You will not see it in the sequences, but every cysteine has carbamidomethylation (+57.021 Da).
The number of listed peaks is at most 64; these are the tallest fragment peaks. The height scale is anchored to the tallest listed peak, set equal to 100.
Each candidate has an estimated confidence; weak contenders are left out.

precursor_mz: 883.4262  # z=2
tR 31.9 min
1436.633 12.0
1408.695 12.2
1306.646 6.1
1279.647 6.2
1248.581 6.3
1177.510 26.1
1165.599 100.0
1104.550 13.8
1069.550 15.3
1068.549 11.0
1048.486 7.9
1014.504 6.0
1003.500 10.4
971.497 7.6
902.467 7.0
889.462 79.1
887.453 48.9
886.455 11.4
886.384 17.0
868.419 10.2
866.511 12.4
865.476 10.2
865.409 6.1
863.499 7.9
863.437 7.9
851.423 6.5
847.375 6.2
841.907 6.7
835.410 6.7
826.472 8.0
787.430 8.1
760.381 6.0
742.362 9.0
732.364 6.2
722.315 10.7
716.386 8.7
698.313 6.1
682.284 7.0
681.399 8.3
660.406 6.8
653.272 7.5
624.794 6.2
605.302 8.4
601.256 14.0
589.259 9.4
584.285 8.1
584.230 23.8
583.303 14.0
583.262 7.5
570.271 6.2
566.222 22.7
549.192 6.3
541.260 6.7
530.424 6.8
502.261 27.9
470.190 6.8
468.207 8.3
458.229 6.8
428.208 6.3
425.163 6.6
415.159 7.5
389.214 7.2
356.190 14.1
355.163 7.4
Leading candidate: GESVNNPPPAAAWSSGPK [probable, 90%]
Mods: none
Monoisotopic mass: 1764.8431 Da
Precursor mass error: -3.0 ppm
Explained intensity: 27%
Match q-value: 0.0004
Measured neutral mass: 1764.838 Da
Stretches of unproven order: G1-N5, P9-A11, A12-K18
Identified fragments: 355.163 is b4-H2O | 458.229 is y5-NH3 | 470.190 is b5-NH3 | 583.303 is y12(2+) | 584.230 is b6-NH3 | 584.285 is int. PAAAWS | 601.256 is b6 | 698.313 is b7 | 732.364 is y7 | 971.497 is y10 | 1068.549 is y11 | 1165.599 is y12 | 1279.647 is y13

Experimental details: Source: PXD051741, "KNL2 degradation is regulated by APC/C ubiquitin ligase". The biological material was derived from Arabidopsis thaliana. Experimental condition: extract: IgG bead affinity purification, in-gel tryptic digest. Proteins were digested with trypsin. Analysis was carried out on maXis.